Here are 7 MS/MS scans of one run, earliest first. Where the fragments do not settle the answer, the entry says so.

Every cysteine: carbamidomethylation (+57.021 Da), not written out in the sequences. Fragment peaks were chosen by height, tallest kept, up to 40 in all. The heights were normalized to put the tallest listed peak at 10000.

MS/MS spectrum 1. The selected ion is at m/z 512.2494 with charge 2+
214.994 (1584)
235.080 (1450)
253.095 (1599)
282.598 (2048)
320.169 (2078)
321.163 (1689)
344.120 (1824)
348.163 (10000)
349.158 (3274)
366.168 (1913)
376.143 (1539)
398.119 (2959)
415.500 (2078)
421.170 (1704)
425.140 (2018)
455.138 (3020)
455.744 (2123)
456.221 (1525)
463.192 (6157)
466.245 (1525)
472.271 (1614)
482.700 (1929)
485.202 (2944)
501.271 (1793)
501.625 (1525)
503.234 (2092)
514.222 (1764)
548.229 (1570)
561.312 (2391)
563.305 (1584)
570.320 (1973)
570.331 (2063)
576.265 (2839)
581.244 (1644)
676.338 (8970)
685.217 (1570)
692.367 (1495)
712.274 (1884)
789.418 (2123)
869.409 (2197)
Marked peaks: 561.312 = y4, 676.338 = y5, 789.418 = y6, 235.080 = b2, 348.163 = b3, 463.192 = b4, 869.409 = y7-NH3, 320.169 = a3
Call: HD[-18.0106]LDLICR
P(correct): 25%
Neutral mass: 1022.484 Da

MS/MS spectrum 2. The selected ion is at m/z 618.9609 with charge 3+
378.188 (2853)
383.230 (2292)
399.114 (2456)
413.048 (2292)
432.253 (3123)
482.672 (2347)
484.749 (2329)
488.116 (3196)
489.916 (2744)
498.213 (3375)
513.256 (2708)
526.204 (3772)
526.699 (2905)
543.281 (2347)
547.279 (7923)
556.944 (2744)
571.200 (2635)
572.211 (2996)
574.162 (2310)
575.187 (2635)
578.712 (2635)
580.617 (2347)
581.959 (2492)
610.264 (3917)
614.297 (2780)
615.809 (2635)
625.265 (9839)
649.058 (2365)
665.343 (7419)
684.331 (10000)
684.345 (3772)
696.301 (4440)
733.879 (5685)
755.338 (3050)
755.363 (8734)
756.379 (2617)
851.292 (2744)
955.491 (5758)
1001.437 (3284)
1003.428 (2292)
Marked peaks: 432.253 = y4, 547.279 = y5, 684.345 = y6, 755.363 = y7, 378.188 = y7++, 955.491 = y9, 615.809 = y12++, 665.343 = y13++, 733.879 = y14++, 556.944 = y16+++, 580.617 = y17+++, 526.204 = b5, 625.265 = b6, 696.301 = b7, 1001.437 = b10, 543.281 = y10-NH3++
Call: DAMAHVAGFTVAHDVSAR
P(correct): 99%
Neutral mass: 1853.861 Da

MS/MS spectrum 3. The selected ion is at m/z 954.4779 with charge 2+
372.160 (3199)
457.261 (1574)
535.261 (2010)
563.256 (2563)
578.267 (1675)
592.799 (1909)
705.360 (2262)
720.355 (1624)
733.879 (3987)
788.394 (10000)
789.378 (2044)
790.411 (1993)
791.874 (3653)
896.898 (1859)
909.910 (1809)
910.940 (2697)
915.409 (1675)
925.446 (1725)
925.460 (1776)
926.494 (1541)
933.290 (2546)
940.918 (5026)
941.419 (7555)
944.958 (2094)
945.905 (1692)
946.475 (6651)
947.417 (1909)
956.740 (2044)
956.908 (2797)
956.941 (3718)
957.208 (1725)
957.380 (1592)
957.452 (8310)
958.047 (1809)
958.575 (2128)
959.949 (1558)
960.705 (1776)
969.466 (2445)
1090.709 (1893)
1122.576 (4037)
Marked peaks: 578.267 = y6, 788.394 = y8, 925.460 = y9, 705.360 = y15++, 733.879 = y16++, 926.494 = b10
Call: VNIN[+0.9840]GGAVSLGHPIGMSGAR
P(correct): 55%
Not ruled out: VN[+0.9840]INGGAVSLGHPIGMSGAR - 10%
Neutral mass: 1906.941 Da

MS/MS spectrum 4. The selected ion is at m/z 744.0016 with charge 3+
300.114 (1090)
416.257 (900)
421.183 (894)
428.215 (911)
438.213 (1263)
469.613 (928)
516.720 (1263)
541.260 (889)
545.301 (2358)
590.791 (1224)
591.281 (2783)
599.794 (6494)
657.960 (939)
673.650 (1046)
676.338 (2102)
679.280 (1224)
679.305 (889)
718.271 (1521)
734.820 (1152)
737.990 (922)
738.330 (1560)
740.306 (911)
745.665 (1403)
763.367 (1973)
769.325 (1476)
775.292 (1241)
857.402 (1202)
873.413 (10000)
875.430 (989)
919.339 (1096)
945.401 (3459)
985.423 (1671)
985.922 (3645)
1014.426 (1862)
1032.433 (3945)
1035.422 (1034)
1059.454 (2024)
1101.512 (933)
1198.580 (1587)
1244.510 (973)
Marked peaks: 416.257 = y3, 545.301 = y4, 676.338 = y5, 873.413 = y7, 1101.512 = y9, 1198.580 = y10, 599.794 = y10++, 985.423 = y17++, 421.183 = b3, 718.271 = b5, 775.292 = b6, 945.401 = b8, 1032.433 = b9, 516.720 = b9++, 1244.510 = b11, 679.305 = b12++, 428.215 = y7-H2O++, 590.791 = y10-H2O++, 591.281 = y10-NH3++, 1014.426 = b9-H2O, 734.820 = b13-NH3++, 769.325 = b14-NH3++, 737.990 = precursor-H2O+++, 738.330 = precursor-NH3+++, 300.114 = int SPD, 985.922 = y17++ isotope
Call: IFCCHGGLSPDLQS[-18.0106]MEQIR
P(correct): 45%
Neutral mass: 2228.983 Da

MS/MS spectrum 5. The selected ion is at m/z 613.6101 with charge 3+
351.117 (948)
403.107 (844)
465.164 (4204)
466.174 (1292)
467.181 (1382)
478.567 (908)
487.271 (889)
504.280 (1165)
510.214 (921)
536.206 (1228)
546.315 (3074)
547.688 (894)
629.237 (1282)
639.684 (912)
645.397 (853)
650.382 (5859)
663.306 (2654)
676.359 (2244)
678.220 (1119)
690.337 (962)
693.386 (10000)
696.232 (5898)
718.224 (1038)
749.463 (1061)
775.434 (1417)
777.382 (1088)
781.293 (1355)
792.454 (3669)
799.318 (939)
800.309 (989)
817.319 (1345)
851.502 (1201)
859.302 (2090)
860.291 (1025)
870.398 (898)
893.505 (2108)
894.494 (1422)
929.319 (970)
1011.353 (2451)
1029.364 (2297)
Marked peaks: 546.315 = y4, 693.386 = y5, 792.454 = y6, 893.505 = y7, 465.164 = b4, 536.206 = b5, 696.232 = b6, 859.302 = b7, 676.359 = y5-NH3, 775.434 = y6-NH3, 678.220 = b6-H2O, 1029.364 = b9-H2O
Call: DDPHACYSTVFDK[+43.0058]LK
P(correct): 85%
Neutral mass: 1837.808 Da

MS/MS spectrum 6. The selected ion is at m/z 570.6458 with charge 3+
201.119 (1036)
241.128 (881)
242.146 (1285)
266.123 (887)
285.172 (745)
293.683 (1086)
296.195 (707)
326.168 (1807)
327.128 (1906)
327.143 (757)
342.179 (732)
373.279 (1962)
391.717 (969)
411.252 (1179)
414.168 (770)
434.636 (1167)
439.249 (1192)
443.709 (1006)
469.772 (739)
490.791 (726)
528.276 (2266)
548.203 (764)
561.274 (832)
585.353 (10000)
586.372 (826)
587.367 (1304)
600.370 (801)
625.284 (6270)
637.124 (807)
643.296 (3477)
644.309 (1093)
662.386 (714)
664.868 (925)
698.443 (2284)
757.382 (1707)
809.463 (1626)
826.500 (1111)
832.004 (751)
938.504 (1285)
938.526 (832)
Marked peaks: 373.279 = y3, 585.353 = y5, 698.443 = y6, 826.500 = y7, 528.276 = b5, 643.296 = b6, 809.463 = y7-NH3, 327.128 = b3-NH3, 625.284 = b6-H2O, 326.168 = int LPD
Call: QSQLADLQQLPDILK
P(correct): 90%
Neutral mass: 1708.916 Da

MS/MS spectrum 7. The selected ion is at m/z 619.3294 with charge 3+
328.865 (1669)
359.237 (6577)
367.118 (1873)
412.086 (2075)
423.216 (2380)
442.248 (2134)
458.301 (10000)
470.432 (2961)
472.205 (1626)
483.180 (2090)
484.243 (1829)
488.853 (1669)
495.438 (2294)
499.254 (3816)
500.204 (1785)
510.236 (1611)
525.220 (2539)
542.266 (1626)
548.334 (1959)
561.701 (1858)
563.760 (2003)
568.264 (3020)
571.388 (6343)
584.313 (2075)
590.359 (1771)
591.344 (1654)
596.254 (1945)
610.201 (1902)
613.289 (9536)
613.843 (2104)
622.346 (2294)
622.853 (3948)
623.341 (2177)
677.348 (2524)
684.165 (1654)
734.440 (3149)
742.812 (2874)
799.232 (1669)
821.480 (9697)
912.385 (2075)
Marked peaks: 359.237 = y3, 458.301 = y4, 571.388 = y5, 734.440 = y6, 821.480 = y7, 622.346 = y11++, 500.204 = b6, 613.289 = b7, 613.843 = y11-NH3++, 483.180 = b6-NH3, 596.254 = b7-NH3, 423.216 = int LPPD
Call: AANN[+0.9840]GALPPDLSYIVLAR
P(correct): 75%
Not ruled out: AAN[+0.9840]NGALPPDLSYIVLAR - 15%
Neutral mass: 1854.966 Da

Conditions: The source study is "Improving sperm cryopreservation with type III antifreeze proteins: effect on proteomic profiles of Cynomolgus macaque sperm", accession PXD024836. Conditions of this sample: organism: Macaca fascicularis; material: sperm. The protease used was trypsin. Measured on timsTOF Pro.